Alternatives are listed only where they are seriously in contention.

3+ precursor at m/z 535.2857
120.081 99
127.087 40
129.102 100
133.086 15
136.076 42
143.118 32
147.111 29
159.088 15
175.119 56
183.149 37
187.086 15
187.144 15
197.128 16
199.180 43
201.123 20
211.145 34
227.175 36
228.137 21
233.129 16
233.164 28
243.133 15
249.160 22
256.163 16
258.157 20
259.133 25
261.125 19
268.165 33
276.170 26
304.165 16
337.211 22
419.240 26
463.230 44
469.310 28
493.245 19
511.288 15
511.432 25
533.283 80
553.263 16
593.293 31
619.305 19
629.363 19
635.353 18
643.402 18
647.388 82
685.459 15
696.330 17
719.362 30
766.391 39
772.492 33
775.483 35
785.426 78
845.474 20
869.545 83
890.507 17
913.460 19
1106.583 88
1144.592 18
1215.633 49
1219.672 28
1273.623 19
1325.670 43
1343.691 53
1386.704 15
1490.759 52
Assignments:
- imm(F), 120.081
- y(1), 175.119
- y(11), 1343.691
- y(12), 1490.759
- y(10), 1215.633
- y(11)-H2O, 1325.670
- a(2), 233.164
- b(11), 1273.623
- b(10), 1144.592
What it could be:
1. IFQALEIEAEERR (0.98)
Formula: C70H114N20O23 | Monoisotopic mass: 1602.8366 Da | Bonds covered: 6 of 12 | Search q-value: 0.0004 | From protein: Uncharacterized protein (LOC112284900, A9S242) | Location: 65-77
Looks chimeric with: IGPLISEDKPLYVR (3+), giving b(3) 268.165, y(5) 647.388, y(6) 775.483, y(7) 890.507, y(9) 1106.583, y(10) 1219.672

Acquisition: Sample conditions: organism: Physcomitrella patens. Proteins were proteolysed with trypsin. Data were collected on Q Exactive.